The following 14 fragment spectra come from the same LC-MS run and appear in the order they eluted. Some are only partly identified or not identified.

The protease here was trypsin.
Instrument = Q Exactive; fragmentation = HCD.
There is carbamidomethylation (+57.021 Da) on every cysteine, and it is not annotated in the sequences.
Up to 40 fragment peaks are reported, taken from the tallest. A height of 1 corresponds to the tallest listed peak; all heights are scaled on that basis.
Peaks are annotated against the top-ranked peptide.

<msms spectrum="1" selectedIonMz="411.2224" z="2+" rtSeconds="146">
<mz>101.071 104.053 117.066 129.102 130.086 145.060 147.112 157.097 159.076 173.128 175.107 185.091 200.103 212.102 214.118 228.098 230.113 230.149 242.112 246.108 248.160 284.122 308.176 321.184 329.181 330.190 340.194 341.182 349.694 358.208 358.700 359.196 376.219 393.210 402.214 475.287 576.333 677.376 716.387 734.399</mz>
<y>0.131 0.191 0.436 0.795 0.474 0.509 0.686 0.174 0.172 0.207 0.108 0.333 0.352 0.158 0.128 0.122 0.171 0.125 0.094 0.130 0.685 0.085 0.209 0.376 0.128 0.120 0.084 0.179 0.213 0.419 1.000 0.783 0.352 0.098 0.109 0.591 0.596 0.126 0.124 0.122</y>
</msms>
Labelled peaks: y7-H2O++ (358.700); y1-H2O (129.102); y3-NH3 (359.196); y1 (147.112); y2 (248.160); y5 (576.333); y4 (475.287); b2 (145.060); y1-NH3 (130.086); a2 (117.066); y3-H2O (358.208); y3 (376.219); int GT (159.076); int QT (230.113); int QT-H2O (212.102); imm Q (101.071); b3 (246.108); int TVQ (329.181); y6 (677.376); y2-H2O (230.149); y7-H2O (716.387); b3-H2O (228.098); y7 (734.399); y6-H2O++ (330.190); prec-H2O++ (402.214)
Leading candidate: SGTTVQTK
Reliability: 99%
Chemical formula: C33H60N10O14
Backbone bonds with an ion: 7 of 7
Precursor neutral mass: 820.430 Da

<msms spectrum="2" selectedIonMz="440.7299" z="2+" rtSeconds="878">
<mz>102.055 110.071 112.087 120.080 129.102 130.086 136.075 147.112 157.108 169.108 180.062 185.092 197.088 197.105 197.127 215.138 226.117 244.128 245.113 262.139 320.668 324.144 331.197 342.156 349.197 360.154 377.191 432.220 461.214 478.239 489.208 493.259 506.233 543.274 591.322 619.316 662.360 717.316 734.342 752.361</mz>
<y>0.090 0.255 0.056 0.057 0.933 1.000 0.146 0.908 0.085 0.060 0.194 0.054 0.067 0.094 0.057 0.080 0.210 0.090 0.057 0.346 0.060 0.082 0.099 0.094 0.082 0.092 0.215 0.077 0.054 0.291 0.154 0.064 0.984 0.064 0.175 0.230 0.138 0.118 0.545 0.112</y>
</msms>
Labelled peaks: y1-NH3 (130.086); b4 (506.233); y1-H2O (129.102); y1 (147.112); b6 (734.342); y2 (262.139); a4 (478.239); b5 (619.316); b3 (377.191); a5 (591.322); b4-NH3 (489.208); imm Y (136.075); b6-NH3 (717.316); b2-NH3 (197.105); imm E (102.055); y2-H2O (244.128); a3 (349.197); y2-NH3 (245.113); imm R-NH3 (112.087)
Leading candidate: RGYELDK
Reliability: 95%
Chemical formula: C38H61N11O13
Backbone bonds with an ion: 4 of 6
Precursor neutral mass: 879.445 Da

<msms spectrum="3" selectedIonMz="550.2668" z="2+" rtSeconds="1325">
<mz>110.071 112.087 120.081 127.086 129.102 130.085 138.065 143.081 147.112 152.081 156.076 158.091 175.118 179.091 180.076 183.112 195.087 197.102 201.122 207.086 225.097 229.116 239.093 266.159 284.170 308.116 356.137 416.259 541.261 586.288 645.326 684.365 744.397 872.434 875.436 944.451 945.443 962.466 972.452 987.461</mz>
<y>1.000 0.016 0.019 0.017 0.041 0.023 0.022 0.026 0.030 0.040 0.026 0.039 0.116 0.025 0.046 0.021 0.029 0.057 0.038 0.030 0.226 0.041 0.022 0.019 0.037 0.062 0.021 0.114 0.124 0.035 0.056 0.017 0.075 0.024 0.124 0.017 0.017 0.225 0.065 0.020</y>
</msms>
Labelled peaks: imm H (110.071); b2 (225.097); y8 (962.466); y7 (875.436); prec-H2O++ (541.261); y1 (175.118); y3 (416.259); y6 (744.397); a2 (197.102); y5 (645.326); y1-NH3 (158.091); b2-H2O (207.086); b3 (356.137); y8-H2O (944.451); y8-NH3 (945.443); imm R-NH3 (112.087)
Leading candidate: HSMVNDQLR
Reliability: 99%
Chemical formula: C44H74N16O15S
Backbone bonds with an ion: 6 of 8
Precursor neutral mass: 1098.519 Da

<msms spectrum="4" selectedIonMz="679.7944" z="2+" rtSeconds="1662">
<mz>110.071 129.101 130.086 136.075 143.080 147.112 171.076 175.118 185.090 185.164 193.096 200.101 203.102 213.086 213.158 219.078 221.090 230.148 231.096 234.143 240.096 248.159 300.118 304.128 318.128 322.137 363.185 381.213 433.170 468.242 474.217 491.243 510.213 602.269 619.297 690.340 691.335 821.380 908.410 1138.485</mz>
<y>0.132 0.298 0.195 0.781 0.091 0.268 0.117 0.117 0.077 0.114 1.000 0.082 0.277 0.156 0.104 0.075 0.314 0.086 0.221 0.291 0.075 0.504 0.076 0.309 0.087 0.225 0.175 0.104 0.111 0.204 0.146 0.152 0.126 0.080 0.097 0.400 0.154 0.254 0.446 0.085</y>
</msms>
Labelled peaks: a2 (193.096); imm Y (136.075); y2 (248.159); y8 (908.410); y6 (690.340); b2 (221.090); b3-H2O (304.128); y1-H2O (129.101); int TE-CO (203.102); y1 (147.112); y7 (821.380); b3 (322.137); int TE (231.096); y1-NH3 (130.086); y3 (363.185); int TE-H2O (213.086); y4 (491.243); y4-NH3 (474.217); b4-H2O (433.170); y5 (619.297); int TES (318.128); y2-H2O (230.148); int AQ (200.101); y5-NH3 (602.269); int TES-H2O (300.118); int SM (219.078)
Leading candidate: GYTESMAQQDTK
Reliability: 99%
Chemical formula: C55H87N15O23S
Backbone bonds with an ion: 10 of 11
Precursor neutral mass: 1357.574 Da

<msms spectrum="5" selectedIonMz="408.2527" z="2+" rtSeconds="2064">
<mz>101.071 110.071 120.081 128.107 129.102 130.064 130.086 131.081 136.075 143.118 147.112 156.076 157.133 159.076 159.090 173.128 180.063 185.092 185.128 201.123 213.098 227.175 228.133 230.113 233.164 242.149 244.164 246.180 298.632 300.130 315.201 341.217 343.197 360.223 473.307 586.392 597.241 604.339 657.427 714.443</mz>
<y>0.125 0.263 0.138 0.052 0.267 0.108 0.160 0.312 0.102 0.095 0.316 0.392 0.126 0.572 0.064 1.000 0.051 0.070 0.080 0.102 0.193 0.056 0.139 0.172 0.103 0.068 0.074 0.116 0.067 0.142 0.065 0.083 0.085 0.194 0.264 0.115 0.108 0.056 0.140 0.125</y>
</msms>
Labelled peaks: b2 (159.076); y1 (147.112); a2 (131.081); y1-H2O (129.102); y4 (473.307); y3 (360.223); b3 (230.113); y1-NH3 (130.086); y6 (657.427); y7 (714.443); y2 (246.180); y5 (586.392); b4 (343.197); int IIN (341.217); int GAI (242.149); a4 (315.201)
Leading candidate: TGAIINVK
Reliability: 99%
Chemical formula: C36H66N10O11
Backbone bonds with an ion: 7 of 7
Precursor neutral mass: 814.491 Da

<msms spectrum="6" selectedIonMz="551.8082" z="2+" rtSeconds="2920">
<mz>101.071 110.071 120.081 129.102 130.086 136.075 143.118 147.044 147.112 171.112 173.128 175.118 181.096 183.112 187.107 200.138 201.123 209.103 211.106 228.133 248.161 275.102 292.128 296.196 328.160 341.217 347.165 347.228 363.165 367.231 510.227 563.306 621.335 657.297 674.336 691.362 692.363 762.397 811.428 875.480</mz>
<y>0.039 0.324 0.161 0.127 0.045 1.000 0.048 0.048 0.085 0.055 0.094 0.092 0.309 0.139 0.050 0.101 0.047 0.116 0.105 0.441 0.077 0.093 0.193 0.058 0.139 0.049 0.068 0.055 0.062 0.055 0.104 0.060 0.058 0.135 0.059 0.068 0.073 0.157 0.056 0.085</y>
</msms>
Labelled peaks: b2 (228.133); y7 (762.397); y1-H2O (129.102); b2-NH3 (211.106); a2 (200.138); y1 (147.112); y8 (875.480); y2 (248.161); y6 (691.362); y5 (563.306); y6-NH3 (674.336); y3 (347.228); b3 (341.217); y1-NH3 (130.086); imm Q (101.071)
Leading candidate: LNLAQTDVTK
Reliability: 99%
Chemical formula: C47H83N13O17
Backbone bonds with an ion: 7 of 9
Precursor neutral mass: 1101.602 Da

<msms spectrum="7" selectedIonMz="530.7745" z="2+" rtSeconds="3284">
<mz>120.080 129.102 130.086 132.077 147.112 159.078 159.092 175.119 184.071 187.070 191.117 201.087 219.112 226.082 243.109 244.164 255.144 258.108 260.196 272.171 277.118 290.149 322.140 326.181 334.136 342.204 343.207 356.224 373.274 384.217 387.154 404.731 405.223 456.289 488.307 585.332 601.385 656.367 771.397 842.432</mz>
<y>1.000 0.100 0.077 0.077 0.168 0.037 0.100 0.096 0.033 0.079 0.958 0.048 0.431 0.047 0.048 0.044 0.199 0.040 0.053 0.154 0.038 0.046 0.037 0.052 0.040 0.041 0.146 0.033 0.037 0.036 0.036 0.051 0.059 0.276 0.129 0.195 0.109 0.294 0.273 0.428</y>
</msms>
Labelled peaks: imm F (120.080); a2 (191.117); b2 (219.112); y8 (842.432); y6 (656.367); y4 (456.289); y7 (771.397); y2-NH3 (255.144); y5 (585.332); y2 (272.171); y3 (343.207); y1 (175.119); int AD (187.070); y3-NH3 (326.181); int AE (201.087); b3 (290.149); int ADA (258.108); int FAD (334.136)
Leading candidate: AFADAEIAPR
Reliability: 99%
Chemical formula: C47H73N13O15
Backbone bonds with an ion: 8 of 9
Precursor neutral mass: 1059.534 Da

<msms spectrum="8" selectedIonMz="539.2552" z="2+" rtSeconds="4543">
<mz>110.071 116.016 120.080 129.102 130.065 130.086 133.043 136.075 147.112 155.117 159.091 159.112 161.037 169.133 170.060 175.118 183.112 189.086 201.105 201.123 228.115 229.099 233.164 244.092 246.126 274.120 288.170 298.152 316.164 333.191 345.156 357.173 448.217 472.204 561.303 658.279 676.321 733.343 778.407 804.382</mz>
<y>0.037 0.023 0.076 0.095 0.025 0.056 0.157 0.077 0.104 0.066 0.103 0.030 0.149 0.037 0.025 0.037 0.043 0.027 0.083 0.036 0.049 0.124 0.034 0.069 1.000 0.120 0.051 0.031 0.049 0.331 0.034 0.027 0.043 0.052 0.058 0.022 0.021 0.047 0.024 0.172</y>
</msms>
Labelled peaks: a2 (246.126); y2 (333.191); y7 (804.382); a1 (133.043); b2 (274.120); y1 (147.112); imm W (159.091); y1-H2O (129.102); int AGD (244.092); y4 (561.303); y1-NH3 (130.086); y2-NH3 (316.164); y6 (733.343); y3 (448.217); b3 (345.156); int IAGD (357.173); y5 (676.321)
Leading candidate: CIAGDLDWK
Reliability: 99%
Chemical formula: C47H72N12O15S
Backbone bonds with an ion: 7 of 8
Precursor neutral mass: 1076.496 Da

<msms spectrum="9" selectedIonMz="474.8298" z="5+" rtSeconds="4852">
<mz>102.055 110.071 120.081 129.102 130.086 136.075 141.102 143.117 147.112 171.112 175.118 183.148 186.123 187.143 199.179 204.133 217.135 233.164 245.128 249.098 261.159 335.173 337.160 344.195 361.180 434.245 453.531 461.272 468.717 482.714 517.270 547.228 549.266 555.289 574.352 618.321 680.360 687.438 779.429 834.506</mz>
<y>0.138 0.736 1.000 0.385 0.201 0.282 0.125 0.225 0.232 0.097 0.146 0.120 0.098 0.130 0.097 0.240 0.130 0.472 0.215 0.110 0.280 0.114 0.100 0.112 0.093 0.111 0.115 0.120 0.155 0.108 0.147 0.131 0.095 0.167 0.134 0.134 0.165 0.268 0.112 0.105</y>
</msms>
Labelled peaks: imm F (120.081); imm H (110.071); int LF-CO (233.164); y1-H2O (129.102); int LF (261.159); y2 (204.133); y1 (147.112); y1-NH3 (130.086); y10++ (555.289); imm E (102.055); y3 (335.173); y4 (434.245); b8++ (482.714); b3 (337.160); y2-H2O (186.123); y5 (549.266)
Leading candidate: AQHLFDDHEPAPLNHVDVMGK
Reliability: 90%
Chemical formula: C104H156N30O32S
Backbone bonds with an ion: 8 of 20
Precursor neutral mass: 2369.113 Da

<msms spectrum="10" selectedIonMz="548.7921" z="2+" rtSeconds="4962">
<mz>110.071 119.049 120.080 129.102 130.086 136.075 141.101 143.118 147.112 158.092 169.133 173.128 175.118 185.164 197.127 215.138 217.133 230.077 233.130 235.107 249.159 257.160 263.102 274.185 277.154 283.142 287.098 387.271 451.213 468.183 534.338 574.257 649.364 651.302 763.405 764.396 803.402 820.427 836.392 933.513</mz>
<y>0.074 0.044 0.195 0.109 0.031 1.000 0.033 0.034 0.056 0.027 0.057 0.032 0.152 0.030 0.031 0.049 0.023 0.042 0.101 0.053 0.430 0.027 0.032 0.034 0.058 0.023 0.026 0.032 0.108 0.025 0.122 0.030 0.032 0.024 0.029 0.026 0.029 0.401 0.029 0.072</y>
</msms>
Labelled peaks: imm Y (136.075); a2 (249.159); y7 (820.427); imm F (120.080); y1 (175.118); y4 (534.338); y8 (933.513); b2 (277.154); int DF-CO (235.107); int ND (230.077); y2 (274.185); y3 (387.271); y5 (649.364); int DF (263.102); y7-NH3 (803.402); y6 (763.405); y1-NH3 (158.092); y2-NH3 (257.160); int GND (287.098)
Leading candidate: YLGNDFIVR
Reliability: 99%
Chemical formula: C51H77N13O14
Backbone bonds with an ion: 8 of 8
Precursor neutral mass: 1095.570 Da

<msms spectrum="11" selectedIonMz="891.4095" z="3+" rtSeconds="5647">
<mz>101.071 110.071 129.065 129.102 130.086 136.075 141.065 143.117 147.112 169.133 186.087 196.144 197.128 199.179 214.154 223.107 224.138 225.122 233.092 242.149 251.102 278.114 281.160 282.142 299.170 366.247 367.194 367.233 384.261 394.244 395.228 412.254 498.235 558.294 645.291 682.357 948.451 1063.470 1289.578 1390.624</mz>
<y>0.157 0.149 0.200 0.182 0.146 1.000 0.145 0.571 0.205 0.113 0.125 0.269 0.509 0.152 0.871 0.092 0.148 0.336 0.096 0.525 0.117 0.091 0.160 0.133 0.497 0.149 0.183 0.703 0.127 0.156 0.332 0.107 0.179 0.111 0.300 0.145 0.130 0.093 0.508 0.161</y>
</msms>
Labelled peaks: imm Y (136.075); a2 (214.154); b2 (242.149); y11 (1289.578); b3 (299.170); b2-NH3 (225.122); b4-NH3 (395.228); y11++ (645.291); y1 (147.112); y3 (367.194); y1-H2O (129.102); y4 (498.235); y12 (1390.624); b3-H2O (281.160); a1 (101.071); b4-H2O (394.244); imm H (110.071); b2-H2O (224.138); y1-NH3 (130.086); y6 (682.357); b3-NH3 (282.142); y8 (948.451); a4 (384.261); int GQ (186.087); int YS (251.102); b5-NH3 (558.294); b4 (412.254); int YS-H2O (233.092); int YS-CO (223.107); int NY (278.114)
Leading candidate: QLGIYSASGQNYTPEDHEALMGYK
Reliability: 90%
Chemical formula: C117H174N30O40S
Backbone bonds with an ion: 10 of 23
Precursor neutral mass: 2671.207 Da

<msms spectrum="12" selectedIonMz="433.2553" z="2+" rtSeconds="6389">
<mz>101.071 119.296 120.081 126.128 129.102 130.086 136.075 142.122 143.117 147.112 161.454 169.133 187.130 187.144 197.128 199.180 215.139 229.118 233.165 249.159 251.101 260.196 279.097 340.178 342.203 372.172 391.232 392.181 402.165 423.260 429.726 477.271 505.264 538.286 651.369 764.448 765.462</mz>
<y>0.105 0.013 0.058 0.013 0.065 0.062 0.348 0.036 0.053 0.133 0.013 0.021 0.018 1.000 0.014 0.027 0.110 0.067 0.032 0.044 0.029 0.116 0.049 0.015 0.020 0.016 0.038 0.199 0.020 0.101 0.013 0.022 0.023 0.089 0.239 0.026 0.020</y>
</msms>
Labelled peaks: a2 (187.144); imm Y (136.075); y5 (651.369); int LDY (392.181); y1 (147.112); y2 (260.196); b2 (215.139); y3 (423.260); y4 (538.286); int LD (229.118); y1-H2O (129.102); y1-NH3 (130.086); int DY (279.097); int DY-CO (251.101); y6 (764.448); int LLDY (505.264); int LLD (342.203); b2-H2O (197.128)
Leading candidate: TLLDYLK
Reliability: 75%
Could also be: TIIDYLK - 10%; TIIDYIK - 10%
Precursor neutral mass: 864.496 Da

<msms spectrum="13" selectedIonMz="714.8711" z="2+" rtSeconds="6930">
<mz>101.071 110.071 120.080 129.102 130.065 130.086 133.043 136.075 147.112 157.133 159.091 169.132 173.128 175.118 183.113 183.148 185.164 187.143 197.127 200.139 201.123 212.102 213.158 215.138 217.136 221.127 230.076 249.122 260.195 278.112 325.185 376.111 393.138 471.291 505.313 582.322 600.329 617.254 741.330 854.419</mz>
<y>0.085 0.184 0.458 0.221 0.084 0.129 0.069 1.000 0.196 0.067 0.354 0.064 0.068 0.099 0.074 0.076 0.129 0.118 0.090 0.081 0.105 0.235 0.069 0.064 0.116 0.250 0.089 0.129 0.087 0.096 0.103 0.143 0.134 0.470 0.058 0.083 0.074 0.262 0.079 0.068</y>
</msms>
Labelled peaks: imm Y (136.075); y4 (471.291); b5 (617.254); y1-H2O (129.102); y1 (147.112); int YND (393.138); y1-NH3 (130.086); int PNI (325.185); a2 (197.127); y2 (260.195); imm Q (101.071); y5-H2O (582.322); y5 (600.329)
Leading candidate: [-17.0265]-QLYNDVIEPNIK
Reliability: 90%
Chemical formula: C65H101N15O21
Backbone bonds with an ion: 5 of 11
Precursor neutral mass: 1427.728 Da

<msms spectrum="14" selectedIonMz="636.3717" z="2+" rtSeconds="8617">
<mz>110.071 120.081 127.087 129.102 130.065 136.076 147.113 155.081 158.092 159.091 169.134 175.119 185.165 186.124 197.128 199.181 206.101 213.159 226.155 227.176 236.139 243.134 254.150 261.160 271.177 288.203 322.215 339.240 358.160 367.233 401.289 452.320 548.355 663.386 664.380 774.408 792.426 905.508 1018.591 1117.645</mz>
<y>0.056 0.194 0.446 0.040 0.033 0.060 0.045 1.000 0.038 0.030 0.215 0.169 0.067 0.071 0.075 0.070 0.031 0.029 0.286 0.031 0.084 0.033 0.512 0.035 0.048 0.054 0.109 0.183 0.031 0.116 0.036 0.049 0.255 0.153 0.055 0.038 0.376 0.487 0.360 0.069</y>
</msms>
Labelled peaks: b2 (155.081); b3 (254.150); y7 (905.508); a2 (127.087); y6 (792.426); y8 (1018.591); a3 (226.155); y4 (548.355); int PV-CO (169.134); imm F (120.081); a4 (339.240); y1 (175.119); y5 (663.386); b4 (367.233); b3-H2O (236.139); int PV (197.128); int LL-CO (199.181); int VL-CO (185.165); y2 (288.203); y2-NH3 (271.177); y1-NH3 (158.092); y6-H2O (774.408); y3 (401.289); int FI (261.160); int LE (243.134); int LED (358.160); int LL (227.176); int VL (213.159)
Leading candidate: GPVLLEDFILR
Reliability: 99%
Chemical formula: C60H98N14O16
Backbone bonds with an ion: 9 of 10
Precursor neutral mass: 1270.729 Da